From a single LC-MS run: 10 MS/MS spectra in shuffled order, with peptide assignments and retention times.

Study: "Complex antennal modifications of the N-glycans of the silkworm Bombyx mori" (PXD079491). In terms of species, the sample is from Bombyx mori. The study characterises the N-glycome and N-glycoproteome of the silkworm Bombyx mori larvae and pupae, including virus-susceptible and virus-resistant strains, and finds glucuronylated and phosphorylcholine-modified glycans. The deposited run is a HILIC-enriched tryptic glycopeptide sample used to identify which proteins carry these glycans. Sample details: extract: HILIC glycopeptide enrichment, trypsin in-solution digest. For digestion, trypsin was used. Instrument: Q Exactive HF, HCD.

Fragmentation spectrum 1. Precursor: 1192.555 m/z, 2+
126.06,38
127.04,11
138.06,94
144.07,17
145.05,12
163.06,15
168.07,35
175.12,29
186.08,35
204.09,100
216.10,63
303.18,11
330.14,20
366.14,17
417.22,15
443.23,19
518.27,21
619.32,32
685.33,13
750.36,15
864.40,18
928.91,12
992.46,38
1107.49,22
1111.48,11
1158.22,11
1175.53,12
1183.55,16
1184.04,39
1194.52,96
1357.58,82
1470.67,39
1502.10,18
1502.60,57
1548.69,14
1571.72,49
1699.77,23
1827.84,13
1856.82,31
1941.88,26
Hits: {"NTNINQQTLYSDQNMTTNQR": 0.99}
Peak labels:
* 175.12 = y1+
* 303.18 = y2+
* 417.22 = y3+
* 518.27 = y4+
* 619.32 = y5+
* 750.36 = y6+
* 864.40 = y7+
* 992.46 = y8+
* 1107.49 = y9+
* 1194.52 = y10+
* 1357.58 = y11+
* 1470.67 = y12+
* 1571.72 = y13+
* 1699.77 = y14+
* 1827.84 = y15+
* 1941.88 = y16+
* 216.10 = b2+
* 330.14 = b3+
* 443.23 = b4+
* 685.33 = b6+
* 1183.55 = precursor-H2O++
* 1184.04 = precursor-NH3++
Elution time: 81.7 minutes

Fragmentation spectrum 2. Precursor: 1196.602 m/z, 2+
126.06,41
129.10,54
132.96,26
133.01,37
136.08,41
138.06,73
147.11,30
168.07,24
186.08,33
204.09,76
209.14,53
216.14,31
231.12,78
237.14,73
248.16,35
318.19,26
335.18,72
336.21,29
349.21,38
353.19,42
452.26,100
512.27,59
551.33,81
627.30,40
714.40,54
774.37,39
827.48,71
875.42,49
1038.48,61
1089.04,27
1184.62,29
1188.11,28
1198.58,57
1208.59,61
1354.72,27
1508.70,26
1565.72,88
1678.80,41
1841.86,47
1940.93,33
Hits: {"SKHVVYLGGQDGIYTFDYTTK": 0.99}
Peak labels:
* 147.11 = y1+
* 248.16 = y2+
* 349.21 = y3+
* 512.27 = y4+
* 627.30 = y5+
* 774.37 = y6+
* 875.42 = y7+
* 1038.48 = y8+
* 1208.59 = y10+
* 1508.70 = y13+
* 1565.72 = y14+
* 1678.80 = y15+
* 1841.86 = y16+
* 1940.93 = y17+
* 1089.04 = y19++
* 216.14 = b2+
* 353.19 = b3+
* 452.26 = b4+
* 551.33 = b5+
* 714.40 = b6+
* 827.48 = b7+
* 1184.62 = b11+
* 1354.72 = b13+
* 129.10 = y1-H2O+
* 335.18 = b3-H2O+
* 209.14 = int(HV-CO)
* 237.14 = int(HV)
* 336.21 = int(HVV)
* 136.08 = Y immonium
Elution time: 122.5 minutes

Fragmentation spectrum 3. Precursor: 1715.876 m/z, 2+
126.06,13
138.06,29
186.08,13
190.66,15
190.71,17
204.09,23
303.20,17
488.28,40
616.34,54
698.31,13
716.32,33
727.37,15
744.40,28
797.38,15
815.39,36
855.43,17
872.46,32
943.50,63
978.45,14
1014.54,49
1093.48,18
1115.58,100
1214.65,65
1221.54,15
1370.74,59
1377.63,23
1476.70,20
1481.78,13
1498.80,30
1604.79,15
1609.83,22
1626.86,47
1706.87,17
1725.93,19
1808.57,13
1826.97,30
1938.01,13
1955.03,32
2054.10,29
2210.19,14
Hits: {"VTSDQGQVYDQGVVQTVQQGVVTAAQQGAGQGVK": 0.99}
Peak labels:
* 303.20 = y3+
* 488.28 = y5+
* 616.34 = y7+
* 744.40 = y8+
* 872.46 = y9+
* 943.50 = y10+
* 1014.54 = y11+
* 1115.58 = y12+
* 1214.65 = y13+
* 1370.74 = y15+
* 1498.80 = y16+
* 1626.86 = y17+
* 1725.93 = y18+
* 1826.97 = y19+
* 1955.03 = y20+
* 2054.10 = y21+
* 2210.19 = y23+
* 716.32 = b7+
* 815.39 = b8+
* 978.45 = b9+
* 1093.48 = b10+
* 1221.54 = b11+
* 1377.63 = b13+
* 1476.70 = b14+
* 727.37 = y8-NH3+
* 855.43 = y9-NH3+
* 1481.78 = y16-NH3+
* 1609.83 = y17-NH3+
* 1938.01 = y20-NH3+
* 698.31 = b7-H2O+
* 797.38 = b8-H2O+
* 1706.87 = precursor-H2O++
Elution time: 147.3 minutes

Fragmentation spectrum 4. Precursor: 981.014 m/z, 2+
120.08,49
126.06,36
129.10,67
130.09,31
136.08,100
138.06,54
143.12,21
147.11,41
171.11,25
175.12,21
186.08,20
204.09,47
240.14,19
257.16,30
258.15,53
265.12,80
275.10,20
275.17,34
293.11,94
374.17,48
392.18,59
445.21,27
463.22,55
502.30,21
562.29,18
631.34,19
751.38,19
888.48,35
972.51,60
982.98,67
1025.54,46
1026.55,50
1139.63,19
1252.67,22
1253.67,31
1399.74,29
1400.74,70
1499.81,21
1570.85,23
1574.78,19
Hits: {"EYVAVFNLHSAVENIQK": 0.99}
Peak labels:
* 147.11 = y1+
* 275.17 = y2+
* 502.30 = y4+
* 631.34 = y5+
* 888.48 = y8+
* 1025.54 = y9+
* 1252.67 = y11+
* 1399.74 = y12+
* 293.11 = b2+
* 392.18 = b3+
* 463.22 = b4+
* 562.29 = b5+
* 129.10 = y1-H2O+
* 130.09 = y1-NH3+
* 257.16 = y2-H2O+
* 258.15 = y2-NH3+
* 275.10 = b2-H2O+
* 374.17 = b3-H2O+
* 445.21 = b4-H2O+
* 265.12 = a2+
* 143.12 = int(VA-CO)
* 171.11 = int(VA)
* 120.08 = F immonium
* 136.08 = Y immonium
* 1026.55 = y9+ 13C
* 1253.67 = y11+ 13C
Elution time: 144.4 minutes

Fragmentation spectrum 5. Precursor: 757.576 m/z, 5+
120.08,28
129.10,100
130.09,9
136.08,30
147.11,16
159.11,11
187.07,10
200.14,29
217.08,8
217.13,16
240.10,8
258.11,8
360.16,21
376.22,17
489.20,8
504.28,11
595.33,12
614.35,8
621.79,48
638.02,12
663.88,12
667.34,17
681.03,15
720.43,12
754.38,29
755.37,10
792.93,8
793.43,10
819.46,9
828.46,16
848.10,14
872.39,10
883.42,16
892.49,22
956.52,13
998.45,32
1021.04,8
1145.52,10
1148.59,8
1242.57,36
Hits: {"AKPILTTHEHVVLSEQQEGESVEPFDESYQTQK": 0.99}
Peak labels:
* 147.11 = y1+
* 376.22 = y3+
* 504.28 = y4+
* 667.34 = y5+
* 754.38 = y6+
* 883.42 = y7+
* 998.45 = y8+
* 1145.52 = y9+
* 1242.57 = y10+
* 621.79 = y10++
* 872.39 = y15++
* 200.14 = b2+
* 614.35 = b11++
* 663.88 = b12++
* 720.43 = b13++
* 828.46 = b15++
* 892.49 = b16++
* 595.33 = b16+++
* 956.52 = b17++
* 638.02 = b17+++
* 1021.04 = b18++
* 681.03 = b18+++
* 848.10 = b23+++
* 129.10 = y1-H2O+
* 130.09 = y1-NH3+
* 819.46 = b15-H2O++
* 1148.59 = b21-H2O++
* 187.07 = int(EG)
* 217.08 = int(SE)
* 240.10 = int(EQ-H2O)
* 258.11 = int(EQ)
* 360.16 = int(PFD)
* 489.20 = int(EPFD)
* 120.08 = F immonium
* 136.08 = Y immonium
Elution time: 105.0 minutes

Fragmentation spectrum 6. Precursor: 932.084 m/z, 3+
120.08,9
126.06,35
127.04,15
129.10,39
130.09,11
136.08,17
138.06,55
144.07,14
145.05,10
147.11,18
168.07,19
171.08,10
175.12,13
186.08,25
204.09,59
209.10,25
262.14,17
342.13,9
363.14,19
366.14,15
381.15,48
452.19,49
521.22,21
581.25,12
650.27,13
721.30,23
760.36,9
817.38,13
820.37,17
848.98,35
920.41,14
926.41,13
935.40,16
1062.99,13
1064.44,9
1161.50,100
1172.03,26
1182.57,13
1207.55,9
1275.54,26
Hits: {"NEHAPIEEKDENLNPEDVAESGDDK": 0.99}
Peak labels:
* 147.11 = y1+
* 262.14 = y2+
* 521.22 = y5+
* 650.27 = y6+
* 721.30 = y7+
* 820.37 = y8+
* 935.40 = y9+
* 1064.44 = y10+
* 1161.50 = y11+
* 581.25 = y11++
* 1275.54 = y12+
* 1172.03 = y21++
* 1207.55 = y22++
* 381.15 = b3+
* 452.19 = b4+
* 920.41 = b8+
* 760.36 = b13++
* 817.38 = b14++
* 129.10 = y1-H2O+
* 130.09 = y1-NH3+
* 363.14 = b3-H2O+
* 926.41 = precursor-NH3+++
* 209.10 = int(HA)
* 342.13 = int(PED)
Elution time: 80.6 minutes

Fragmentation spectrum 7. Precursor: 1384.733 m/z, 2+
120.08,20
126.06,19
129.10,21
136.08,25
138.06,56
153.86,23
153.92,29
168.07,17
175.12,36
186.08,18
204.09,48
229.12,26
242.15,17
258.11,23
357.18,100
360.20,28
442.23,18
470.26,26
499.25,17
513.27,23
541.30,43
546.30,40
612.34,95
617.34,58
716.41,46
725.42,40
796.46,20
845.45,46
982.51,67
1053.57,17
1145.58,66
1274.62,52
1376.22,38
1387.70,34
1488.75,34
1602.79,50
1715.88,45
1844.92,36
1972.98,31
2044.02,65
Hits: {"VEQIAAIAQELNTLEYHEVASVNAR": 0.99}
Peak labels:
* 175.12 = y1+
* 360.20 = y3+
* 546.30 = y5+
* 617.34 = y6+
* 716.41 = y7+
* 845.45 = y8+
* 982.51 = y9+
* 1145.58 = y10+
* 1274.62 = y11+
* 1387.70 = y12+
* 1488.75 = y13+
* 1602.79 = y14+
* 1715.88 = y15+
* 1844.92 = y16+
* 1972.98 = y17+
* 2044.02 = y18+
* 229.12 = b2+
* 357.18 = b3+
* 470.26 = b4+
* 541.30 = b5+
* 612.34 = b6+
* 725.42 = b7+
* 796.46 = b8+
* 1053.57 = b10+
* 1376.22 = precursor-NH3++
* 242.15 = int(QI)
* 258.11 = int(EQ)
* 442.23 = int(EQIA)
* 136.08 = Y immonium
Elution time: 193.9 minutes

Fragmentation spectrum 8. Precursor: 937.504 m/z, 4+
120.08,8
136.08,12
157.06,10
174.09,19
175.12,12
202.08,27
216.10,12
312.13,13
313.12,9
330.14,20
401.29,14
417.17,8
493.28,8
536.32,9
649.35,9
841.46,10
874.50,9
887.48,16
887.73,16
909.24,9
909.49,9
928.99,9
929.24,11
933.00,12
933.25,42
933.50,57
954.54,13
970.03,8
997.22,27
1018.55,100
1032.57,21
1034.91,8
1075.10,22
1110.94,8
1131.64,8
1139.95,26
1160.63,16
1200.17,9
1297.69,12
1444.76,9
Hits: {"NSQSNNIAAYITAHLLPPVAQVFHQSAGSITDLLR": 0.99}
Peak labels:
* 175.12 = y1+
* 401.29 = y3+
* 874.50 = y8+
* 1032.57 = y10+
* 1160.63 = y11+
* 1297.69 = y12+
* 649.35 = y12++
* 1444.76 = y13+
* 970.03 = y18++
* 1018.55 = y19++
* 1075.10 = y20++
* 1131.64 = y21++
* 1200.17 = y22++
* 997.22 = y28+++
* 1034.91 = y29+++
* 1110.94 = y31+++
* 1139.95 = y32+++
* 202.08 = b2+
* 330.14 = b3+
* 417.17 = b4+
* 312.13 = b3-H2O+
* 313.12 = b3-NH3+
* 174.09 = a2+
* 933.00 = precursor-H2O++++
* 933.25 = precursor-NH3++++
* 216.10 = int(SQ)
* 493.28 = int(PPVAQ)
* 120.08 = F immonium
* 136.08 = Y immonium
* 933.50 = precursor-NH3++++ 13C
Elution time: 218.9 minutes

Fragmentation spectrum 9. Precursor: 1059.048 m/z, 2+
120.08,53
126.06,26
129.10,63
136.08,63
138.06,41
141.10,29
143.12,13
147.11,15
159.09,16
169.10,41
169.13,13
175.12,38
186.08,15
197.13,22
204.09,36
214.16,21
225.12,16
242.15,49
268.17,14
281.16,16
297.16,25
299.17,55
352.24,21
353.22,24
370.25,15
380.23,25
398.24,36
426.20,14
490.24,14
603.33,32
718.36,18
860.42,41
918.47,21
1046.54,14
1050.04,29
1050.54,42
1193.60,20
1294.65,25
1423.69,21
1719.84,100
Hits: {"QLGVPAQETFQTVDLWER": 0.99}
Peak labels:
* 175.12 = y1+
* 490.24 = y3+
* 603.33 = y4+
* 718.36 = y5+
* 918.47 = y7+
* 1046.54 = y8+
* 1193.60 = y9+
* 1294.65 = y10+
* 1423.69 = y11+
* 1719.84 = y14+
* 860.42 = y14++
* 242.15 = b2+
* 299.17 = b3+
* 398.24 = b4+
* 225.12 = b2-NH3+
* 281.16 = b3-H2O+
* 380.23 = b4-H2O+
* 214.16 = a2+
* 370.25 = a4+
* 1050.04 = precursor-H2O++
* 141.10 = int(PA-CO)
* 169.10 = int(PA)
* 169.13 = int(VP-CO)
* 197.13 = int(VP)
* 268.17 = int(VPA)
* 297.16 = int(PAQ)
* 426.20 = int(PAQE)
* 120.08 = F immonium
* 159.09 = W immonium
* 1050.54 = precursor-H2O++ 13C
Elution time: 165.2 minutes

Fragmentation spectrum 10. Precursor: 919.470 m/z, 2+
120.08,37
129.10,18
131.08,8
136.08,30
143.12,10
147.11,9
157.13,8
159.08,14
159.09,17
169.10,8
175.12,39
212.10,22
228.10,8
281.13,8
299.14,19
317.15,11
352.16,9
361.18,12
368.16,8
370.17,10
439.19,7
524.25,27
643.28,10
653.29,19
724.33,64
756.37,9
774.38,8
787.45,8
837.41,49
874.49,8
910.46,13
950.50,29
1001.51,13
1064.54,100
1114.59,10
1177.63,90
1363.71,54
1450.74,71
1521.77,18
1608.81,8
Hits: {"ASASASWLNLIAEYADR": 0.99}
Peak labels:
* 175.12 = y1+
* 361.18 = y3+
* 524.25 = y4+
* 653.29 = y5+
* 724.33 = y6+
* 837.41 = y7+
* 950.50 = y8+
* 1064.54 = y9+
* 1177.63 = y10+
* 1363.71 = y11+
* 1450.74 = y12+
* 1521.77 = y13+
* 1608.81 = y14+
* 159.08 = b2+
* 317.15 = b4+
* 774.38 = b8+
* 1001.51 = b10+
* 1114.59 = b11+
* 212.10 = b3-H2O+
* 299.14 = b4-H2O+
* 370.17 = b5-H2O+
* 643.28 = b7-H2O+
* 756.37 = b8-H2O+
* 131.08 = a2+
* 910.46 = precursor-H2O++
* 136.08 = Y immonium
* 159.09 = W immonium
Elution time: 208.0 minutes